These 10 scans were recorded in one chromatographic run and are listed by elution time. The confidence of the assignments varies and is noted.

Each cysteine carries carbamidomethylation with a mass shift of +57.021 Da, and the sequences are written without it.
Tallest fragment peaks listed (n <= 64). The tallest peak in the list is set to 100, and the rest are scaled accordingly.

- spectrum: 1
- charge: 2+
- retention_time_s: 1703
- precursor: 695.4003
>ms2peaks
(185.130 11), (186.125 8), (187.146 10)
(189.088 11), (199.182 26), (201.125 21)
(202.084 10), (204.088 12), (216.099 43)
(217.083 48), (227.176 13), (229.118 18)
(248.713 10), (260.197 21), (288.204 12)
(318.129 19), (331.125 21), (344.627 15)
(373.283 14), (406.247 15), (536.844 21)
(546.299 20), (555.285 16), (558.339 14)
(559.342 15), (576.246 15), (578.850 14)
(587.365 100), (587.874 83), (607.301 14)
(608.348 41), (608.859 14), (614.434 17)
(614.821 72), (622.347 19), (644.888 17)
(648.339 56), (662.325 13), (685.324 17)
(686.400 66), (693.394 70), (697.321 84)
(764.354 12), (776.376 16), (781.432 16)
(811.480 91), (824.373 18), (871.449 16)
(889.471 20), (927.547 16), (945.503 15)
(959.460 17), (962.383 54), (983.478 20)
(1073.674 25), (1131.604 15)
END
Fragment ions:
260.197 y2+
373.283 y3+
614.434 y5+
536.844 y9++
587.365 y10++
644.888 y11++
217.083 b2+
318.129 b3+
776.376 b7+
889.471 b8+
622.347 b11++
578.850 y10-NH3++
871.449 b8-H2O+
189.088 a2+
686.400 parent-H2O++
Putative peptide: TDTSDKKLQLIK (near certain, 99%)
Formula: C60H108N16O21
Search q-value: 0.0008
Order not shown by the fragments: S4-K7

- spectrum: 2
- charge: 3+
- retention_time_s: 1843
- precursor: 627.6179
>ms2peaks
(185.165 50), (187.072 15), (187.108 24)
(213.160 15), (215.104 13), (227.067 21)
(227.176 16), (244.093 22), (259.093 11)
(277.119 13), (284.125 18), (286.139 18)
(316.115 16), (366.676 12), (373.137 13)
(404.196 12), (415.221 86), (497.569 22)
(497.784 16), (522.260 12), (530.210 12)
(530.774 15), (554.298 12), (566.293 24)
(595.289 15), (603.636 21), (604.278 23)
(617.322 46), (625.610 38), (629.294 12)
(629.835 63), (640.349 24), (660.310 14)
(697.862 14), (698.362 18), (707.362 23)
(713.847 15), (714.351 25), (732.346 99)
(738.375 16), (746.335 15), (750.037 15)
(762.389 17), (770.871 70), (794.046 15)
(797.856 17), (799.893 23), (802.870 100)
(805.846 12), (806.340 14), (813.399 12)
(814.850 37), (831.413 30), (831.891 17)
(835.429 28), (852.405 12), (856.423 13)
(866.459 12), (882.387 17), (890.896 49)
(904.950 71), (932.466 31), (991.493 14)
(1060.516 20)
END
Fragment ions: nothing assigned
Putative peptide: none found

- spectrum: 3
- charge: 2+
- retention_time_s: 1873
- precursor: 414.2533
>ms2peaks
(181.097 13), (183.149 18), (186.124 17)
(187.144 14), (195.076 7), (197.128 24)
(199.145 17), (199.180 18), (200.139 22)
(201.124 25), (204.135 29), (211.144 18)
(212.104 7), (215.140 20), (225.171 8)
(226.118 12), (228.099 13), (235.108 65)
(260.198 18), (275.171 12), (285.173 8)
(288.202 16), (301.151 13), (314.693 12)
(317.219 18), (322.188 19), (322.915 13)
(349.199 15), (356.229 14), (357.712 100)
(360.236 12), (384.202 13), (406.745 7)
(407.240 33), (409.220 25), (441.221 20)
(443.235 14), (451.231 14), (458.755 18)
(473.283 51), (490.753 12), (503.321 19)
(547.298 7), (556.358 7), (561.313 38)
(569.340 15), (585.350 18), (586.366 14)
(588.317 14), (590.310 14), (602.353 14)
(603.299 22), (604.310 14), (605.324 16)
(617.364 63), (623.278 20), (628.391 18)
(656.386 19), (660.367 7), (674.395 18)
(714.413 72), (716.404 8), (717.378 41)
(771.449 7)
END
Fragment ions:
204.135 y2+
317.219 y3+
503.321 y5+
617.364 y6+
714.413 y7+
357.712 y7++
211.144 b2+
186.124 y2-H2O+
349.199 y7-NH3++
183.149 a2+
301.151 internal NSV
Putative peptide: LPNSVLGK (likely, 65%)

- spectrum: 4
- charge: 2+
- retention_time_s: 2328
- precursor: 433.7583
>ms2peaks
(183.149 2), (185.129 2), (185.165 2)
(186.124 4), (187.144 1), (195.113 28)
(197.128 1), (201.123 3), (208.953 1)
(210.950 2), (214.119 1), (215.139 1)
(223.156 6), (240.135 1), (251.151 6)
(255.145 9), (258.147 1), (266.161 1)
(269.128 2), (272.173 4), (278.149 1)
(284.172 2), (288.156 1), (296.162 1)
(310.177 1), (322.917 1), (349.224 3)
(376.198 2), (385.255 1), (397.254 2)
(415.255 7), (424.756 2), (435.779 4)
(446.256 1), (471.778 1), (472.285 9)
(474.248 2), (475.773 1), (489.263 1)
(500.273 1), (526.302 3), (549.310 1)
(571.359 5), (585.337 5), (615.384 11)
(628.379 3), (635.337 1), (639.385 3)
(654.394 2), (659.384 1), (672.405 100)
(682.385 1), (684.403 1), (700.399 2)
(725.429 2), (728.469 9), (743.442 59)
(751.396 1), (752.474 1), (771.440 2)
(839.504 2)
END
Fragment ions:
272.173 y2+
385.255 y3+
585.337 y5+
682.385 y6+
185.129 b2+
255.145 y2-NH3+
284.172 y5-H2O++
424.756 parent-H2O++
Putative peptide: ALPAELPR (toss-up, 45%)

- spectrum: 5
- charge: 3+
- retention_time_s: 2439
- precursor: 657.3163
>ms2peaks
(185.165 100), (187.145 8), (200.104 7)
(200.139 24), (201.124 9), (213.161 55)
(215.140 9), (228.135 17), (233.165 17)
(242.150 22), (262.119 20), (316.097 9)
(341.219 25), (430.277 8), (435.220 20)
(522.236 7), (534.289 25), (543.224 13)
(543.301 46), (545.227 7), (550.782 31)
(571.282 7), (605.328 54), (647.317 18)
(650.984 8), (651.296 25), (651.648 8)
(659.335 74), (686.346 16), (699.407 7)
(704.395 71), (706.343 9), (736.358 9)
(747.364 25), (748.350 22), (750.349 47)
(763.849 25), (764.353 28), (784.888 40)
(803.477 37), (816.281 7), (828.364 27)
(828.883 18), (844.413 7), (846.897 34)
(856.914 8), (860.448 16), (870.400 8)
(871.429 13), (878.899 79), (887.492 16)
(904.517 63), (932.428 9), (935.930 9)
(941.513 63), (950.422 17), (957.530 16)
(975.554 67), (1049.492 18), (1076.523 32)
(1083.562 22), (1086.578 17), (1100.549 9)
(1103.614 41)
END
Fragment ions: nothing assigned
Putative peptide: none found

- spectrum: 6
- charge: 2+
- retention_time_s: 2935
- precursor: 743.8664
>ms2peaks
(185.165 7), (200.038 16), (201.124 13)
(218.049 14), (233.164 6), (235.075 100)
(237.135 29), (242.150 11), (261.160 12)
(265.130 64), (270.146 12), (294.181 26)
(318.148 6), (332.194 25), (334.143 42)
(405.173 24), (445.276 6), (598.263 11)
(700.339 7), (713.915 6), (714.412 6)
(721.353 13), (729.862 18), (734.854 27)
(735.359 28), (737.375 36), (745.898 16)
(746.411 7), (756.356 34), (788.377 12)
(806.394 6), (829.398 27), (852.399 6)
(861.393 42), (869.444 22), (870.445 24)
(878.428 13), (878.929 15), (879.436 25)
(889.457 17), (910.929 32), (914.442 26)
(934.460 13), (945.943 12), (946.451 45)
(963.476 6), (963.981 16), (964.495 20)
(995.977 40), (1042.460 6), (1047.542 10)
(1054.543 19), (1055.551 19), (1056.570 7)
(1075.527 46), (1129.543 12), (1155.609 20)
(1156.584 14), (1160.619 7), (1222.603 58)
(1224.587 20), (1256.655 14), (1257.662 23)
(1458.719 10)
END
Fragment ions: nothing assigned
Putative peptide: unassigned

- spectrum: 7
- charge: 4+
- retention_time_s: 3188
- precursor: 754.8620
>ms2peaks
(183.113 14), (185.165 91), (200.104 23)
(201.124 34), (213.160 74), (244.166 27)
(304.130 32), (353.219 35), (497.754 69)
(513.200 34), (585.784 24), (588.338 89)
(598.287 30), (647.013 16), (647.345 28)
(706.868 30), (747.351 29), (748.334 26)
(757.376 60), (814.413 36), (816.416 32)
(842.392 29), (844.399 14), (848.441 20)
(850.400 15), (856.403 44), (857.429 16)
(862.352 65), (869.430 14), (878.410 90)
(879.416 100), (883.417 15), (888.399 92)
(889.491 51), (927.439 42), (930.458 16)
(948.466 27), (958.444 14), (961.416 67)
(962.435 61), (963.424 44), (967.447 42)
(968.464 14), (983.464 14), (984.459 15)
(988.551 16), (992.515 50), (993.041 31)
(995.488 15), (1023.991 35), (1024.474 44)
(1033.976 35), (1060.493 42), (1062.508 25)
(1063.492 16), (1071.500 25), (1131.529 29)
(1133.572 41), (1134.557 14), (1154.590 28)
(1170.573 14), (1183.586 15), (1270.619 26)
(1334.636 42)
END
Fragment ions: nothing assigned
Putative peptide: unknown

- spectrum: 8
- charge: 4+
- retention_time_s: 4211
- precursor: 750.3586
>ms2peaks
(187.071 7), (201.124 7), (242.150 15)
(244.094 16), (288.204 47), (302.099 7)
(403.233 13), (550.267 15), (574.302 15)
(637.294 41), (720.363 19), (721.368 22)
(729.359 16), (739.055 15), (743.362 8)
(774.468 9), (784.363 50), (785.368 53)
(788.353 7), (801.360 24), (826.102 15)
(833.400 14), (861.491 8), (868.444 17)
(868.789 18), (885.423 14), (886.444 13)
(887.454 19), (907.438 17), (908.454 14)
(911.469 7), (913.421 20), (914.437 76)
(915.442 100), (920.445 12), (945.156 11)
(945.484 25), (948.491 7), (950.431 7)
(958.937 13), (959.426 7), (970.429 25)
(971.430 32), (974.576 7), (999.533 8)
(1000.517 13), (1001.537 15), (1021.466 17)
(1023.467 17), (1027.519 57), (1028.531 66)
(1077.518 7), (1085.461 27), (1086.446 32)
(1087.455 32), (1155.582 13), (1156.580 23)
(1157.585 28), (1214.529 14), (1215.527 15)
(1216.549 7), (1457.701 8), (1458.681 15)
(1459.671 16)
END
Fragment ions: nothing assigned
Putative peptide: no confident match

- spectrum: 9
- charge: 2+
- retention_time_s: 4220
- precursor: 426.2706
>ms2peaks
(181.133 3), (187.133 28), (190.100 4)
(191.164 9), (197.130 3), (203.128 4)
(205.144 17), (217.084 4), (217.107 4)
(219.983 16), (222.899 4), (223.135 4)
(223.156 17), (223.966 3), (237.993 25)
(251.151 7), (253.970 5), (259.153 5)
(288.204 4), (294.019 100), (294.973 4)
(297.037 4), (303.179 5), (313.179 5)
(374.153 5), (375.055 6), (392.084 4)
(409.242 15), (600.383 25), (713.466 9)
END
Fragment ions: nothing assigned
Putative peptide: no reliable match

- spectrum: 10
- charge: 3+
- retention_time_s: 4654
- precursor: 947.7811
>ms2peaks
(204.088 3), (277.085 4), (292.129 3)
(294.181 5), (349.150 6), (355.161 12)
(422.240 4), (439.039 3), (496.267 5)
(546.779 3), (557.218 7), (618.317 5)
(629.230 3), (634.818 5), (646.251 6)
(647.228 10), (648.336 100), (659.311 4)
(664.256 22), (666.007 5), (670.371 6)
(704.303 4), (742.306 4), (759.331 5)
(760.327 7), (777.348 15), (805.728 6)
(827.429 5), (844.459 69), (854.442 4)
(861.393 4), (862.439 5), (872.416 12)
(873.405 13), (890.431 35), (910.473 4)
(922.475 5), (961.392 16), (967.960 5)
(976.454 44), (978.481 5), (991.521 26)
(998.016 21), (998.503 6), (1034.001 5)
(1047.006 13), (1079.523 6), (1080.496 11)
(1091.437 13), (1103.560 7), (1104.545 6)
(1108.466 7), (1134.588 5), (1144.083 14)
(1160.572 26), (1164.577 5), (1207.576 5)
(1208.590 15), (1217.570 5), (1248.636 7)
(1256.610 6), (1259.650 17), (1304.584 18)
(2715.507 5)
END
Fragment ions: nothing assigned
Putative peptide: unknown

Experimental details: This one is from Homo sapiens. Conditions of this sample: health: colorectal cancer. The protein sample was treated with trypsin for digestion. The mass spectrometer used was Q Exactive, with HCD as the fragmentation method.